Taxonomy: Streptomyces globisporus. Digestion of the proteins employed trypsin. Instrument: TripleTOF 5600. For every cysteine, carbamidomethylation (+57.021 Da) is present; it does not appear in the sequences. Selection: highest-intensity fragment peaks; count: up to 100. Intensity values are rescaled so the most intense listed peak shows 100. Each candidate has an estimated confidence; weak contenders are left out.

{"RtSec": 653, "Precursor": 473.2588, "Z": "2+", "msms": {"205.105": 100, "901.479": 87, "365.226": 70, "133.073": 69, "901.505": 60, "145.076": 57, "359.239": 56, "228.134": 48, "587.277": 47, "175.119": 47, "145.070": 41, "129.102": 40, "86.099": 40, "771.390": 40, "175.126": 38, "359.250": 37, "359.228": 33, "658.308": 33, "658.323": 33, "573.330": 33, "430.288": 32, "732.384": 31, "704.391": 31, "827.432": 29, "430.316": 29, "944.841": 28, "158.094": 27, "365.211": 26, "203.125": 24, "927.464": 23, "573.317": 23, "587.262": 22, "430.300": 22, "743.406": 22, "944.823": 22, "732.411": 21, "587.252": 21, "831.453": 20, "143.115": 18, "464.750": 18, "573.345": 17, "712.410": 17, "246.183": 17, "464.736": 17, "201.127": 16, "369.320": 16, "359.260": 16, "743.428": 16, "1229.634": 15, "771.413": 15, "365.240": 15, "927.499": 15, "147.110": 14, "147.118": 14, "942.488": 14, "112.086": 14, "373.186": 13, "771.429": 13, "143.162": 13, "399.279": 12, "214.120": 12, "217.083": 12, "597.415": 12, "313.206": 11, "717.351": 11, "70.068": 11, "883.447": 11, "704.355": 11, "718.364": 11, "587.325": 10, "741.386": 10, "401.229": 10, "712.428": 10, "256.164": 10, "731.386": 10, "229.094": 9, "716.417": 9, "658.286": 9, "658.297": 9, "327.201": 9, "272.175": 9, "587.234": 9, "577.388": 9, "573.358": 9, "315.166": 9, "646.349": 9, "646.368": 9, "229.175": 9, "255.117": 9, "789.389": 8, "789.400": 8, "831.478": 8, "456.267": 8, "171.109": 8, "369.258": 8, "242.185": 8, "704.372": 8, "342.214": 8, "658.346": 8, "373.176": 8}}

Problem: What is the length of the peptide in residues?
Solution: Residue count: 8.

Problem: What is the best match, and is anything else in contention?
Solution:
1) TDRVDALR - very likely, 95%

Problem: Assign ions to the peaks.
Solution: y6++ = 365.226, y3 = 359.239, b5 = 587.277, y1 = 175.119, immonium L/I = 86.099, b7 = 771.390, b6 = 658.308, y5 = 573.330, y7-NH3 = 827.432, y1-NH3 = 158.094, a7 = 743.406, prec-NH3++ = 464.750, y6-NH3 = 712.410, immonium R-NH3 = 112.086, b3 = 373.186, b2 = 217.083, y3-NH3 = 342.214

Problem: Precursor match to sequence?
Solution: Against the calculated m/z of 473.2592, the error is -0.9 ppm.

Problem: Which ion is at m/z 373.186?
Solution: m/z 373.186 = b3; the first 3 residues (TDR), charge 1+.

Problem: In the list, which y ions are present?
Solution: y1, y3, y5 and y6.

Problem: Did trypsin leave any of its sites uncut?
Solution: 1 found, after R3.